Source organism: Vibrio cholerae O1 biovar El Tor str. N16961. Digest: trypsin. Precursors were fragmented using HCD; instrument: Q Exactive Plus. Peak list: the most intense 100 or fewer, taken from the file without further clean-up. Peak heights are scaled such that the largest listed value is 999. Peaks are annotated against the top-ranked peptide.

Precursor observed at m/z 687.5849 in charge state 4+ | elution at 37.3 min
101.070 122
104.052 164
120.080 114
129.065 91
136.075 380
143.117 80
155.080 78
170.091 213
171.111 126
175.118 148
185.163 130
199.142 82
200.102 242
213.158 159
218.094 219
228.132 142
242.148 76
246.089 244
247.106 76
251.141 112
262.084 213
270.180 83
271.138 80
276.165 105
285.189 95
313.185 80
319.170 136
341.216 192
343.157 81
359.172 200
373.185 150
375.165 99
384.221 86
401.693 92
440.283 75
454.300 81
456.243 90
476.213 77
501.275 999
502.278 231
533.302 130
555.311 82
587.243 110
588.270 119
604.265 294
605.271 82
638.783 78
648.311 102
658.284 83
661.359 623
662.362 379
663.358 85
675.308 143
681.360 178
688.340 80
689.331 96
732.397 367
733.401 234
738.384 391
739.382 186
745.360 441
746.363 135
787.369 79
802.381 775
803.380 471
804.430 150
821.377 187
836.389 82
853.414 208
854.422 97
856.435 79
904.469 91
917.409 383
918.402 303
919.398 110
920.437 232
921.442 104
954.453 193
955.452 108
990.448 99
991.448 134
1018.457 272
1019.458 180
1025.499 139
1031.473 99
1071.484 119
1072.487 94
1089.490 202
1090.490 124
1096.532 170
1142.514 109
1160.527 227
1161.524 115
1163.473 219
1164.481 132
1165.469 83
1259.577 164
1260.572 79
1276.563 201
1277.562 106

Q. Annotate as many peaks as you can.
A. y1 = 175.118 | y2 = 276.165 | y4 = 501.275 | y4++ = 251.141 | y5 = 648.311 | y6 = 745.360 | y6++ = 373.185 | y7 = 802.381 | y7++ = 401.693 | y8 = 917.409 | y9 = 1018.457 | y10 = 1089.490 | y11 = 1160.527 | b2 = 262.084 | b3 = 375.165 | b4 = 476.213 | b7 = 675.308 | b12 = 1163.473 | b13 = 1276.563 | y6-CH4SO = 681.360 | y7-CH4SO = 738.384 | y8-CH4SO = 853.414 | y9-CH4SO = 954.453 | y10-CH4SO = 1025.499 | y10-H2O = 1071.484 | y11-CH4SO = 1096.532 | y11-H2O = 1142.514 | b6-NH3 = 587.243 | b7-NH3 = 658.284 | int GAA = 200.102 | int GGI = 228.132 | int VAA = 242.148 | int VVA = 270.180 | int AAQ = 271.138 | int GGIL = 341.216 | int DGGI = 343.157 | imm(Q) = 101.070 | imm(M) = 104.052 | y4 isotope = 502.278 | y7-CH4SO isotope = 739.382 | y6 isotope = 746.363 | y7 isotope = 803.380 | y8-CH4SO isotope = 854.422 | y9-CH4SO isotope = 955.452 | y9 isotope = 1019.458 | y10-H2O isotope = 1072.487 | y10 isotope = 1090.490 | y11 isotope = 1161.524 | b12 isotope = 1164.481 | b13 isotope = 1277.562

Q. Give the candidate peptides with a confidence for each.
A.
#1 NM[+15.9949]ITGAAQMDGGILVVAATDGPM[+15.9949]PQTR: 95%

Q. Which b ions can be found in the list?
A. b2, b3, b4, b7, b12 and b13.

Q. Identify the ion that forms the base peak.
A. Ion: y4. m/z: 501.275. Corresponds to the last 4 residues (PQTR), charge 1+.